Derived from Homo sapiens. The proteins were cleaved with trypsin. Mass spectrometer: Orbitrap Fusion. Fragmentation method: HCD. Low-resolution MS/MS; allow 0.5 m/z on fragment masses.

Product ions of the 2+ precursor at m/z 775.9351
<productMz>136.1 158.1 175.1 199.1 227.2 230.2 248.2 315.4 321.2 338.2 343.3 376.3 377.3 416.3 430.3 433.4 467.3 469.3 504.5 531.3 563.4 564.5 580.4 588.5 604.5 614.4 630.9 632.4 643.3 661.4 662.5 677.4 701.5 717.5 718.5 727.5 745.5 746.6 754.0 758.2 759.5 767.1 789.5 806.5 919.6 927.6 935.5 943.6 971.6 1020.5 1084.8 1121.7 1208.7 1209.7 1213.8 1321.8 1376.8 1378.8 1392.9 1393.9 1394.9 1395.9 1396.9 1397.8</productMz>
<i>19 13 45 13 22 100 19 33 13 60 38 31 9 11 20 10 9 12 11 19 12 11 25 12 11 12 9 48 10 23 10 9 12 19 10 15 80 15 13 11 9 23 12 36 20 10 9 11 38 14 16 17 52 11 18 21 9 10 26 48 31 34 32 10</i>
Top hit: [+229.1629]-LSTTLPEIEYR - 99%
Molecular formula: C67[13C]4H116N15[15N]O22
Theoretical neutral mass: 1549.8555 Da
Error: +0.1 ppm
Matched intensity: 56%
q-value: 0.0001
Protein: Macoilin (MACO1, Q8N5G2)
Residues: 243-253
Neutral mass: 1549.856 Da
Order not shown by the fragments: P6-E7
Interpreted peaks: y1 175.1; y2 338.2; y3 467.3; y4 580.4; y6 806.5; y7 919.6; y8 1020.5; y9 1121.7; y10 1208.7; b1 343.3; b2 430.3; b3 531.3; b4 632.4; b5 745.5; b7 971.6; b8 1084.8; b9 1213.8; b10 1376.8; y1-NH3 158.1; y2-NH3 321.2; y4-NH3 563.4; y6-NH3 789.5; b4-H2O 614.4; b5-H2O 727.5; a1 315.4; a4 604.5; a5 717.5; a7 943.6; precursor-H2O++ 767.1; immonium Y 136.1; b5 M+1 746.6; y10 M+1 1209.7